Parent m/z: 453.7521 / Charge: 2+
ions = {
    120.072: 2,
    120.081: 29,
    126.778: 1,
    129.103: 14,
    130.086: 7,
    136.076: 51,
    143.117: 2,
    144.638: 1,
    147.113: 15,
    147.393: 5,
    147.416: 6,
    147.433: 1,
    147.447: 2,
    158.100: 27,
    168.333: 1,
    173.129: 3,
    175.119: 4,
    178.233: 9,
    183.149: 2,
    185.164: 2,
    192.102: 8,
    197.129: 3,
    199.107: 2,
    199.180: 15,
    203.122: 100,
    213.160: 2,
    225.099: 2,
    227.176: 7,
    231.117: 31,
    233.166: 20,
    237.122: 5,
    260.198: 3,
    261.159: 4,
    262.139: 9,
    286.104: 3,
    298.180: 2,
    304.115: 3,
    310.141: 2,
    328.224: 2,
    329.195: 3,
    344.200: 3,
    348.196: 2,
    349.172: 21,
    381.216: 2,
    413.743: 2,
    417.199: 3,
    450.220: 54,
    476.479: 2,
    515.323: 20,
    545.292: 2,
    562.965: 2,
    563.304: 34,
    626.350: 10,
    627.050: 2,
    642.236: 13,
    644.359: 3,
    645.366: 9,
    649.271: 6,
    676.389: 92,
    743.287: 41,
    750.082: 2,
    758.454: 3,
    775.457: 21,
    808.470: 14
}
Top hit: MVLITSDK
Match confidence: confident, 99%
Modified residues: none; Formula: C39H71N9O13S; Share of listed intensity explained: 58%; Bond coverage: 7 of 7; Protein: Nesprin-1-like isoform X1 (LOC113497210, A0A7E5VVT2); Protein positions: 9569-9576; Organism: Trichoplusia ni; Neutral mass: 905.490 Da
Assigned peaks: 203.122 [a2], 676.389 [y6], 450.220 [y4], 563.304 [y5], 231.117 [b2], 775.457 [y7], 349.172 [y3], 147.113 [y1], 199.180 [LI-28 internal], 129.103 [y1-18], 262.139 [y2], 645.366 [b6], 227.176 [LI internal], 130.086 [y1-17], 344.200 [b3], 304.115 [TSD internal], 417.199 [ITSD internal], 286.104 [TSD-18 internal], 545.292 [y5-18], 213.160 [VL internal], 185.164 [VL-28 internal], 328.224 [LIT internal]

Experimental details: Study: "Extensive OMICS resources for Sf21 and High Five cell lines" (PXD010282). The study's record names Spodoptera frugiperda and Trichoplusia ni. Experimental condition: strain: High Five; material: cells; extract: tryptic peptides, high pH reversed-phase prefractionated; method: MaxQuant Andromeda peak list, HCD FTMS. Enzyme: trypsin. Charge deconvolution was applied to those fragments whose charge was readable.